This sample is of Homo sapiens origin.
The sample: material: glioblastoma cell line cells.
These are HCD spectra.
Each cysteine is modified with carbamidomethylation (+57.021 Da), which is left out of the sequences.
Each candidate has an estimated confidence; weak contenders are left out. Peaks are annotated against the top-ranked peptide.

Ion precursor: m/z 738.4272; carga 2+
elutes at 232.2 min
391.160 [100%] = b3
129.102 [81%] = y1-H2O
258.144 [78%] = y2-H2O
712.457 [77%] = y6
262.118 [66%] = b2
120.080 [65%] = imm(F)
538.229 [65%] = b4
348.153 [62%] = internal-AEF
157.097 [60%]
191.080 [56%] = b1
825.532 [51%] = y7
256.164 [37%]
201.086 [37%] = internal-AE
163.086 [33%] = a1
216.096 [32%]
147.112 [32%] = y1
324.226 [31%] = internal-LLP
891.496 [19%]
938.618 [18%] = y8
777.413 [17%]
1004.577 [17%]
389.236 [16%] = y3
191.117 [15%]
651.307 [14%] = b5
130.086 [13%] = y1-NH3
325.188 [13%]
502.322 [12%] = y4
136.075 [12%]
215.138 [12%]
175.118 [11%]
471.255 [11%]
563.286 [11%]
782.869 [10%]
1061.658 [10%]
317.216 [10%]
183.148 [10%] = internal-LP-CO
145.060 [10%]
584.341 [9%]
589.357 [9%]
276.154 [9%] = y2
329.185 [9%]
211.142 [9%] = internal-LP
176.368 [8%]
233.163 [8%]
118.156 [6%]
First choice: (carb)-FAEFLLPLLIEK (very strong)
Mods: carbamylation on the N-terminus
Elemental formula: C73H114N14O18
Matched intensity: 72%
Source protein: MMS19 nucleotide excision repair protein homolog (MMS19, Q96T76)
Position in protein: 255-266
Taxon: Homo sapiens